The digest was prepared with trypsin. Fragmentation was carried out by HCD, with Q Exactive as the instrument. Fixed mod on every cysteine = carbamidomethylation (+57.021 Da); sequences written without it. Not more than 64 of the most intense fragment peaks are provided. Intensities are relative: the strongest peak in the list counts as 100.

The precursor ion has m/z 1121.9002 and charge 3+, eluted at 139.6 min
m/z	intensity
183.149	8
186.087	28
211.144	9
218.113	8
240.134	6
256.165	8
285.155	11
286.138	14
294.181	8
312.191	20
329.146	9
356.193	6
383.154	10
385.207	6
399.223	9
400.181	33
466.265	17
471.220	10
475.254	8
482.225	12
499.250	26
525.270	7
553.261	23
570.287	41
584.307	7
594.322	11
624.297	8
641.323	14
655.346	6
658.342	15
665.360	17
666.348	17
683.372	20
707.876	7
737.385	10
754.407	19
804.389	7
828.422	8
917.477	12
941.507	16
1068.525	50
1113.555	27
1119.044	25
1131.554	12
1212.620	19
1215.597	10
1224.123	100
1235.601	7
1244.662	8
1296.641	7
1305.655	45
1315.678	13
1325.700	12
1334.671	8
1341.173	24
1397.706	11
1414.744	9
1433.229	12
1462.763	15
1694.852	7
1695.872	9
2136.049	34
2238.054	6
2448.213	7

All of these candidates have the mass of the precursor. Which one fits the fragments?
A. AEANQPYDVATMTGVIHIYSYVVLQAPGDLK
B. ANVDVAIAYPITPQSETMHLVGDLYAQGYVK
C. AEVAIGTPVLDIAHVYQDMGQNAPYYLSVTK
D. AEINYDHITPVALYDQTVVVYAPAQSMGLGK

Option B, ANVDVAIAYPITPQSETMHLVGDLYAQGYVK. Matched b and y ions: 0 for A, 26 for B, 0 for C and 0 for D.

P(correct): 98%
Peak assignments:
y4 466.27
y5 594.32
y6 665.36
y7 828.42
y8 941.51
y10 1113.56
y11 1212.62
y13 1462.76
y15 1694.85
y19 2136.05
y19^2+ 1068.53
y20^2+ 1119.04
y22^2+ 1224.12
y23^2+ 1305.66
y24^2+ 1341.17
y25^2+ 1397.71
y26^2+ 1433.23
b2 186.09
b3 285.16
b4 400.18
b5 499.25
b6 570.29
b7 683.37
b8 754.41
b9 917.48
b13 1325.70
y22-NH3^2+ 1215.60
y23-H2O^2+ 1296.64
b4-NH3 383.15
b5-NH3 482.23
b6-NH3 553.26
b7-NH3 666.35
b8-NH3 737.39
int PI-CO 183.15
int PI 211.14
int AIA 256.17
int DVA 286.14
int PIT-H2O 294.18
int PIT 312.19
int NVD 329.15
int VDVA 385.21
int DVAI 399.22
int YPIT 475.25